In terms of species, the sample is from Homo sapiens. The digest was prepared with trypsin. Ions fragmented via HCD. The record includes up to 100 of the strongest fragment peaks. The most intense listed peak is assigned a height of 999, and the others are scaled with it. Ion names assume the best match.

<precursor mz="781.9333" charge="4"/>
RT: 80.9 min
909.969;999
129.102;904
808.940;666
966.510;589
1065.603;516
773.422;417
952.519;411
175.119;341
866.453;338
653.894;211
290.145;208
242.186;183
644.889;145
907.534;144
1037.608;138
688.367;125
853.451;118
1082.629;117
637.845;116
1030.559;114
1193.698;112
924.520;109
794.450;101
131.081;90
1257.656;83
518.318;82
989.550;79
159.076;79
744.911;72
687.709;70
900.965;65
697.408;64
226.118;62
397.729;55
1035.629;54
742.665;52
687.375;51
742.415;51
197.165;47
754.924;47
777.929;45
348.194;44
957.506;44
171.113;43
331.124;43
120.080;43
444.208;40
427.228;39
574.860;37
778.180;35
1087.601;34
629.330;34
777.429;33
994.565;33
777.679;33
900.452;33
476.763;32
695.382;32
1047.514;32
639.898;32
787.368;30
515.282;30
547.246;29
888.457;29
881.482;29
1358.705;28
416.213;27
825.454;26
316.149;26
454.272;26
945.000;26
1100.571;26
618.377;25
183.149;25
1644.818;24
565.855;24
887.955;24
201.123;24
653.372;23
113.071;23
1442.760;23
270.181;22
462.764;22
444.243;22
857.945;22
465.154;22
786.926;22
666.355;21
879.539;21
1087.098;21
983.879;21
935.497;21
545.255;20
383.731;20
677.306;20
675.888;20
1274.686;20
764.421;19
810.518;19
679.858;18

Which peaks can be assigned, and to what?
y1 175.119; y2 290.145; y4 547.246; y10 1274.686; y10 2+ 637.845; y11 2+ 688.367; y12 2+ 744.911; y13 2+ 773.422; y14 2+ 808.940; y15 2+ 866.453; y16 2+ 909.969; y17 2+ 966.510; y18 2+ 1030.559; y18 3+ 687.375; y19 2+ 1087.098; y26 3+ 989.550; y26 4+ 742.415; b2 159.076; b6 653.372; b8 853.451; b8 2+ 427.228; b9 952.519; b9 2+ 476.763; b10 1065.603; b11 1193.698; b12 2+ 653.894; b13 2+ 697.408; b14 2+ 754.924; y6-NH3 787.368; y7-NH3 900.452; y8-NH3 1047.514; y10-NH3 1257.656; y10-NH3 2+ 629.330; y11-NH3 1358.705; y11-NH3 2+ 679.858; y13-H2O 2+ 764.421; y15-NH3 2+ 857.945; y16-H2O 2+ 900.965; y17-H2O 2+ 957.506; b9-NH3 935.497; b12-H2O 2+ 644.889; a2 131.081; a8 825.454; a9 924.520; a10 1037.608; precursor-H2O 4+ 777.429; precursor-NH3 4+ 777.679; internal AV 171.113; internal LS 201.123; internal PQ 226.118; internal LK 242.186; internal LSD 316.149; internal SDAG 331.124; internal KLSD 444.243; internal PQLREA 695.382; imm(F) 120.080; y18 3+ 13C 687.709; y26 4+ 13C 742.665; precursor-NH3 4+ 13C 777.929; precursor-NH3 4+ 13C2 778.180; y19 2+ 13C 1087.601

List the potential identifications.
ASPQLREAVLKLSDAGITPLFLTRQEDR
Confidence: high, 99%